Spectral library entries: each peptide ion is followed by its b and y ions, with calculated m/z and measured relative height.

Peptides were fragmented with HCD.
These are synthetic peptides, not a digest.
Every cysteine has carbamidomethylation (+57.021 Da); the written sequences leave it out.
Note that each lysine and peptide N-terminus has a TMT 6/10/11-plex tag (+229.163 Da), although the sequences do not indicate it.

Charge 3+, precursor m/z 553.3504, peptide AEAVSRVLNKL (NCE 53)
	(501.2870,100.00) "b3"
	(430.2499,91.02) "b2"
	(600.3555,37.99) "b4"
	(301.2073,35.01) "b1"
	(603.4027,18.99) "y3"
	(489.3598,13.00) "y2"
	(687.3875,12.00) "b5"
	(716.4868,9.00) "y4"
	(422.2479,7.00) "b6^2+"
	(302.2050,5.00) "y3^2+"
	(815.5552,3.00) "y5"
	(132.1019,2.00) "y1"
	(614.9006,2.00) "y9^2+"

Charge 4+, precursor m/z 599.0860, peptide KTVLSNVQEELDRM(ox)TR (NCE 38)
	(551.3552,100.00) "b6^2+"
	(175.1190,40.99) "y1"
	(600.8895,40.99) "b7^2+"
	(394.2757,37.99) "b3^2+"
	(494.3338,30.00) "b5^2+"
	(450.8178,27.00) "b4^2+"
	(290.1552,23.00) "y4^2+"
	(344.7415,21.00) "b2^2+"
	(664.9188,20.00) "b8^2+"
	(729.4401,15.00) "b9^2+"
	(294.2177,13.00) "b1^2+"
	(276.1666,9.00) "y2"
	(793.9614,9.00) "b10^2+"
	(908.0168,9.00) "b12^2+"
	(404.2107,7.00) "y6^2+"
	(468.7320,7.00) "y7^2+"
	(657.7141,4.00) "b13^3+"
	(740.4084,4.00) "b15^3+"
	(423.2020,2.00) "y3"
	(688.4758,2.00) "b2"
	(787.5442,2.00) "b3"
	(803.8963,2.00) "y13^2+"
	(850.5034,2.00) "b11^2+"
	(1101.7032,2.00) "b6"
	(1200.7716,2.00) "b7"
	(597.2826,1.00) "y9^2+"
	(900.6282,1.00) "b4"

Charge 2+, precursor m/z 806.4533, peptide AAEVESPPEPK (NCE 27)
	(473.3285,100.00) "y2"
	(796.4766,89.01) "y5"
	(816.4301,77.00) "b6"
	(729.3980,47.00) "b5"
	(1139.5781,37.01) "b9"
	(501.2870,29.00) "b3"
	(883.5087,28.00) "y6"
	(600.3555,24.00) "b4"
	(1012.5513,14.00) "y7"
	(301.2073,13.00) "b1"
	(1111.6196,13.00) "y8"
	(372.2444,11.00) "b2"
	(699.4238,11.00) "y4"
	(398.7419,4.00) "y5^2+"
	(1240.6622,4.00) "y9"
	(1311.6993,4.00) "y10"
	(376.2757,3.00) "y1"
	(602.3711,3.00) "y3"
	(913.4828,2.00) "b7"

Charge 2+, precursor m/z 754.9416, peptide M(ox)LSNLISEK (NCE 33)
	(592.3503,100.00) "y3"
	(376.2757,81.01) "y1"
	(705.4344,64.01) "y4"
	(377.2056,46.00) "b1"
	(1019.5934,32.01) "y7"
	(505.3183,29.00) "y2"
	(1132.6775,27.00) "y8"
	(932.5614,23.00) "y6"
	(818.5185,20.00) "y5"
	(490.2897,16.00) "b2"
	(804.4487,16.00) "b5"
	(691.3646,14.00) "b4"
	(917.5328,11.00) "b6"
	(577.3217,7.00) "b3"
	(1004.5648,3.00) "b7"

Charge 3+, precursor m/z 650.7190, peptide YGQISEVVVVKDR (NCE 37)
	(175.1190,100.00) "y1"
	(907.4723,64.99) "b6"
	(578.3136,56.01) "b3"
	(888.5190,54.00) "b12^2+"
	(845.5406,32.01) "y5"
	(691.3976,30.00) "b4"
	(630.3797,29.00) "y9^2+"
	(779.4617,25.00) "y12^2+"
	(944.6090,25.00) "y6"
	(522.3423,23.00) "y7^2+"
	(1006.5406,23.00) "b7"
	(1259.7521,23.00) "y9"
	(393.2336,20.00) "b1"
	(746.4722,18.01) "y4"
	(778.4297,17.00) "b5"
	(450.2550,14.00) "b2"
	(647.4038,13.00) "y3"
	(1105.6091,12.00) "b8"
	(1043.6775,11.00) "y7"
	(472.8082,10.00) "y6^2+"
	(1172.7201,8.00) "y8"
	(423.2740,7.00) "y5^2+"
	(686.9217,7.00) "y10^2+"
	(1372.8362,7.00) "y10"
	(1204.6775,6.00) "b9"
	(373.7397,5.00) "y4^2+"
	(290.1459,4.00) "y2"
	(586.8636,4.00) "y8^2+"
	(831.0056,4.00) "b11^2+"
	(750.9510,3.00) "y11^2+"
	(324.2055,2.00) "y3^2+"

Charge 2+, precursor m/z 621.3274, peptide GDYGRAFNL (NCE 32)
	(565.2819,100.00) "b3"
	(402.2186,39.99) "b2"
	(555.7802,20.00) "b8^2+"
	(389.7059,17.00) "b5^2+"
	(840.4363,17.00) "y7"
	(246.1448,8.00) "y2"
	(498.7587,7.00) "b7^2+"
	(425.2245,4.00) "b6^2+"
	(287.1917,3.00) "b1"
	(677.3729,2.00) "y6"
	(955.4632,2.00) "y8"
	(132.1019,1.00) "y1"
	(393.2133,1.00) "y3"

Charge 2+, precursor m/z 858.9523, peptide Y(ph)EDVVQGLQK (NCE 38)
	(717.2694,100.00) "b3"
	(376.2757,64.01) "y1"
	(674.4398,47.00) "y4"
	(816.3378,40.99) "b4"
	(504.3343,37.01) "y2"
	(802.4984,31.01) "y5"
	(915.4062,31.01) "b5"
	(1000.6353,21.00) "y7"
	(473.1999,20.00) "b1"
	(901.5668,20.00) "y6"
	(1043.4648,17.00) "b6"
	(602.2424,14.00) "b2"
	(1100.4863,12.00) "b7"
	(617.4184,10.00) "y3"
	(1213.5703,9.00) "b8"
	(1341.6289,7.00) "b9"
	(1115.6622,6.00) "y8"

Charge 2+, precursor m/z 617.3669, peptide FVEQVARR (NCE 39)
	(175.1190,100.00) "y1"
	(1059.6149,23.00) "b7"
	(377.2386,18.99) "b1"
	(530.3110,17.00) "b7^2+"
	(733.4082,17.00) "b4"
	(605.3496,15.00) "b3"
	(832.4766,15.00) "b5"
	(903.5137,11.00) "b6"
	(476.3070,9.00) "b2"
	(629.3842,6.00) "y5"
	(857.4952,4.00) "y7"
	(501.3256,3.00) "y4"
	(331.2201,1.00) "y2"
	(402.2572,1.00) "y3"

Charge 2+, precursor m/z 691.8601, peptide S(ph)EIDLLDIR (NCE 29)
	(288.2030,100.00) "y2"
	(1095.5172,37.01) "b7"
	(629.3981,14.00) "y5"
	(754.3221,11.00) "b4"
	(175.1190,7.00) "y1"
	(397.1686,5.00) "b1"
	(639.2952,4.00) "b3"
	(986.5517,4.00) "y8"
	(744.4250,3.00) "y6"
	(857.5091,3.00) "y7"
	(867.4062,3.00) "b5"
	(980.4903,3.00) "b6"
	(1208.6013,3.00) "b8"
	(403.2299,2.00) "y3"
	(526.2112,2.00) "b2"

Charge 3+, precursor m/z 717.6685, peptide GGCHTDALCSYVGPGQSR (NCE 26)
	(601.3052,100.00) "y6"
	(464.7108,98.00) "b7^2+"
	(521.2529,58.01) "b8^2+"
	(775.8501,50.98) "b12^2+"
	(700.3737,49.00) "y7"
	(429.1923,42.99) "b6^2+"
	(1110.4996,37.99) "y10"
	(644.7842,32.01) "b10^2+"
	(950.4690,31.01) "y9"
	(804.3608,30.00) "b13^2+"
	(726.3159,29.00) "b11^2+"
	(544.2838,28.00) "y5"
	(863.4370,20.00) "y8"
	(555.7535,18.01) "y10^2+"
	(371.6788,15.00) "b5^2+"
	(1223.5837,10.00) "y11"
	(321.1550,8.00) "b4^2+"
	(1041.4985,8.00) "b8"
	(641.3027,7.00) "b4"
	(1294.6208,6.00) "y12"
	(175.1190,5.00) "y1"
	(928.4144,5.00) "b7"
	(262.1510,3.00) "y2"